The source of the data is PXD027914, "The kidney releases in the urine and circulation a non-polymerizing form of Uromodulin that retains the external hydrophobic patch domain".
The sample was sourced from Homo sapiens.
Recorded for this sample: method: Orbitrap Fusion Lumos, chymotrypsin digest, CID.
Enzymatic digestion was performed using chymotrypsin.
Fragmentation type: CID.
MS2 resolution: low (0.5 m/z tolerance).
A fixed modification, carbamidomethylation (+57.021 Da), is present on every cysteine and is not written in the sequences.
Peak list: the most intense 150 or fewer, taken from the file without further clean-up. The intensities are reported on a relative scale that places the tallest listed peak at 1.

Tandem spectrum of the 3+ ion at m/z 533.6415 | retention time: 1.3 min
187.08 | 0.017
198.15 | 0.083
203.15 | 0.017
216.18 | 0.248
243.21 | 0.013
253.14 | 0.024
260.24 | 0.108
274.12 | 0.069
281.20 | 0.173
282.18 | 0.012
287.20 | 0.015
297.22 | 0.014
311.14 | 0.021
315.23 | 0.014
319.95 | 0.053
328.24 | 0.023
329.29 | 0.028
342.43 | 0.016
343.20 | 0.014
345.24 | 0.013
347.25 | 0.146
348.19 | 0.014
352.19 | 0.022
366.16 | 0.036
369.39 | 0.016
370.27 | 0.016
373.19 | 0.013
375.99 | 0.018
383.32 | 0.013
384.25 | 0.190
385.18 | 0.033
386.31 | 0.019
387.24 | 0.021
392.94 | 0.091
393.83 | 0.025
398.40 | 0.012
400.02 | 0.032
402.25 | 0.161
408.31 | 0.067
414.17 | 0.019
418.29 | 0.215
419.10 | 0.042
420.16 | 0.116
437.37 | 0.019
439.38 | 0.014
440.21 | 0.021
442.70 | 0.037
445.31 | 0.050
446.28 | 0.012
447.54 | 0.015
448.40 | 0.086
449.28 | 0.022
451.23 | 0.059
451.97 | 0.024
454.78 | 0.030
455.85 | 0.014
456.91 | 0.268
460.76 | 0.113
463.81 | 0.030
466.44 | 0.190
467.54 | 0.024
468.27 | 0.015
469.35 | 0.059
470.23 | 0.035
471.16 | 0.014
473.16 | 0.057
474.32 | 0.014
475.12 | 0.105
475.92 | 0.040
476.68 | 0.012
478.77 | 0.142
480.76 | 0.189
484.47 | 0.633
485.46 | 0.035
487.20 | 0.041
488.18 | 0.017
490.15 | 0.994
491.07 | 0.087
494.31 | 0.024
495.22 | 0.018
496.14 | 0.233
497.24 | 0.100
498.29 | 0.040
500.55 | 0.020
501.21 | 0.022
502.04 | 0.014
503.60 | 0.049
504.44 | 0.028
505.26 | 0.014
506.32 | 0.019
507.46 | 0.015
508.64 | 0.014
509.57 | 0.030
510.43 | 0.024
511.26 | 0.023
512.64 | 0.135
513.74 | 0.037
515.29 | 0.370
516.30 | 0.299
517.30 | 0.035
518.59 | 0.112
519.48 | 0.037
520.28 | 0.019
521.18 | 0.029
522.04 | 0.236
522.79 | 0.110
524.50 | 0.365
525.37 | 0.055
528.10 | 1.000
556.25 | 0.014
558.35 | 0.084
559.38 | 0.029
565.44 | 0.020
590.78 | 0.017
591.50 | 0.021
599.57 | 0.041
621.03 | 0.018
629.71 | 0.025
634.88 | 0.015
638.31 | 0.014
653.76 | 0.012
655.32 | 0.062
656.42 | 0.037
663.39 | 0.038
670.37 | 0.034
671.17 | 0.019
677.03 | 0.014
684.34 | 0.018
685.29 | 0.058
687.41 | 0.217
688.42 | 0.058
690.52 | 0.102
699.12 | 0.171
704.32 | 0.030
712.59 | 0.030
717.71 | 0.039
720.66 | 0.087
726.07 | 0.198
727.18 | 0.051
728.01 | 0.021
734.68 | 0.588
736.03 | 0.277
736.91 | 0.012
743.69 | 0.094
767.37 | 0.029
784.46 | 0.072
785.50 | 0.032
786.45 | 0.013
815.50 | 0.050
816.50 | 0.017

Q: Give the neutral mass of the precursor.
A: A neutral mass of 1597.903 Da follows from (m/z − 1.00728) × 3.

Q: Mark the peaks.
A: 274.12 is y3 +AAL, 402.25 is y4 +Q, 558.35 is y5 +R, 687.41 is y6 +E, 815.50 is y7 +K, 420.16 is y11^3, 736.03 is y13^2 +GR, 655.32 is b6, 784.46 is b7 +E, 392.94 is b7^2, 456.91 is b8^2 +K, 699.12 is b12^2, 734.68 is b13^2 +A, 490.15 is b13^3, 559.38 is y5+i, 688.42 is y6+i, 785.50 is b7+i, 816.50 is y7+i

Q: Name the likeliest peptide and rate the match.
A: KGRKANEKERQAAL
How sure: 0.99

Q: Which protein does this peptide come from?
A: Macrophage-capping protein (CAPG, P40121), residues 297 to 310.

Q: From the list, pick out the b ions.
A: b6, b7, b8, b12 and b13.

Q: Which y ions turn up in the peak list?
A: y3, y4, y5, y6, y7, y11 and y13.

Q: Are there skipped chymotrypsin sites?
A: None were missed.